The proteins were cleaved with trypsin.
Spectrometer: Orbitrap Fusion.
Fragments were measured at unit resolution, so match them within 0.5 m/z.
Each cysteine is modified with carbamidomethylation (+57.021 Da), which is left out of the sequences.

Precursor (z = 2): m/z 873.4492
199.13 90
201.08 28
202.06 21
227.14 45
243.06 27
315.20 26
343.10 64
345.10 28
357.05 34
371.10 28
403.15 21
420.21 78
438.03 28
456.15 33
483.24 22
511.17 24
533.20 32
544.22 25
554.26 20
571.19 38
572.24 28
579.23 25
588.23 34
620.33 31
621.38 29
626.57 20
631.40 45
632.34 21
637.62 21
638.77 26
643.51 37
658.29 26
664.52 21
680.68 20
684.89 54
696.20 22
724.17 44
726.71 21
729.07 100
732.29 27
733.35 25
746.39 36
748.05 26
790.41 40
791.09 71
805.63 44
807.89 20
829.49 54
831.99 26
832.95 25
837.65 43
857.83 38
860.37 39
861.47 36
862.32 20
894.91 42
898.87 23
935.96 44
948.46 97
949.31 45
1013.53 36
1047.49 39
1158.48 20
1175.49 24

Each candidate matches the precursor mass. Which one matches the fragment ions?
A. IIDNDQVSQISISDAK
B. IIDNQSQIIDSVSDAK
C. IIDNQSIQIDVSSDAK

A; IIDNDQVSQISISDAK.

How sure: confident
Fragment ions: 420.21 = y4, 533.20 = y5, 620.33 = y6, 733.35 = y7, 861.47 = y8, 948.46 = y9, 1047.49 = y10, 1175.49 = y11, 588.23 = y11²⁺, 227.14 = b2, 456.15 = b4, 571.19 = b5, 1013.53 = b9, 201.08 = y2-NH3, 315.20 = y3-H2O, 403.15 = y4-NH3, 807.89 = y15-H2O²⁺, 554.26 = b5-NH3, 199.13 = a2, 862.32 = y8 iso1, 949.31 = y9 iso1